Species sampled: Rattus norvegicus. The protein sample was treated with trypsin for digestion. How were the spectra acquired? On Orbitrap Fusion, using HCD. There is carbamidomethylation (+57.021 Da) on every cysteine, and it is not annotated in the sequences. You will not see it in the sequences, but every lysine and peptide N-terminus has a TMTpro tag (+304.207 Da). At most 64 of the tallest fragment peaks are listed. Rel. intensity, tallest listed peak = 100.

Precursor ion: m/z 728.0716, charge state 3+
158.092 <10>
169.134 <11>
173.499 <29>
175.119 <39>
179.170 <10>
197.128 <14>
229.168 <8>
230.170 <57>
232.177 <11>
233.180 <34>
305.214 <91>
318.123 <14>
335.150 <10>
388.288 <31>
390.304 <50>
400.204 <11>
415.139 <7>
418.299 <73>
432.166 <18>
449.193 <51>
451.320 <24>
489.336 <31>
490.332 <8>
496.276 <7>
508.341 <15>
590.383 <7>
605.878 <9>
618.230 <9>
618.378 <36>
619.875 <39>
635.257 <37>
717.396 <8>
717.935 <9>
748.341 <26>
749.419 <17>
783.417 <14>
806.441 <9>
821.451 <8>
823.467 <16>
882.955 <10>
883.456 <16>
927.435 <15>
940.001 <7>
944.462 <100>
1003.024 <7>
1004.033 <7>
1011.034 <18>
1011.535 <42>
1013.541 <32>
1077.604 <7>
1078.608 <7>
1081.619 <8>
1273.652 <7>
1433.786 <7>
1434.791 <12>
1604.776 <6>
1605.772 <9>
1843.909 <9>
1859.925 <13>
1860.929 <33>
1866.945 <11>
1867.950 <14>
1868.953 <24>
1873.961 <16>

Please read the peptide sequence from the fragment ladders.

Taking the precursor at m/z 728.0716 with its charge of 3+, we get a neutral mass of 2181.193 Da.

Reading from the C-terminal end, the y series starts at water plus a proton (19.018):
y1 175.119: +156.101 = R
y2 335.150: +160.031 = C(+57.02)
y3 449.193: +114.043 = N
y? 635.257: +186.064 = a gap that may be W, or A + D, or E + G (this step gives no order)
y? 748.341: +113.084 = L/I
y? 944.462: +196.121 = a gap that may be P + V (this step gives no order)
y? 1433.786: +489.324 = a gap that may be G + K(+304.21) (this step gives no order)
From the last y ion up to MH+: 748.41 = a stretch of undetermined residues

The b ions, taken from the N-terminus, build up from a proton (1.007):
b1 418.299: +417.292 = L/I with the terminal +304.21
b2 489.336: +71.037 = A
b3 618.378: +129.042 = E
b4 749.419: +131.041 = M
b5 806.441: +57.022 = G

Given the precursor mass, the b ion at 806.441 and the y ion at 944.462 break bonds that are 432.30 apart: K(+304.21)

These singly charged ions give only part of the sequence: LAEMGK[gap 196.121]L[gap 186.064]NCR. Each L may be isoleucine.

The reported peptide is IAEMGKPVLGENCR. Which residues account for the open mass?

Gap 196.121 -> PV (196.121)
Gap 186.064 -> GE (186.064)
Total: 2181.190 Da calculated, 2181.193 Da from the precursor.

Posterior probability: 99%
Fragment matches:
158.092  y1-NH3
169.134  int(PV-CO)
175.119  y1
197.128  int(PV)
305.214  intact tag
318.123  y2-NH3
335.150  y2
390.304  a1
418.299  b1
432.166  y3-NH3
449.193  y3
489.336  b2
490.332  int(GK)
496.276  int(PVLGE)
590.383  a3
618.230  y5-NH3
618.378  b3
619.875  b6(2+)
635.257  y5
717.396  y10(2+)
717.935  b8(2+)
748.341  y6
749.419  b4
806.441  b5
882.955  y13(2+)
883.456  y13(2+) M+1
927.435  y8-NH3
944.462  y8
1433.786  y10
1434.791  y10 M+1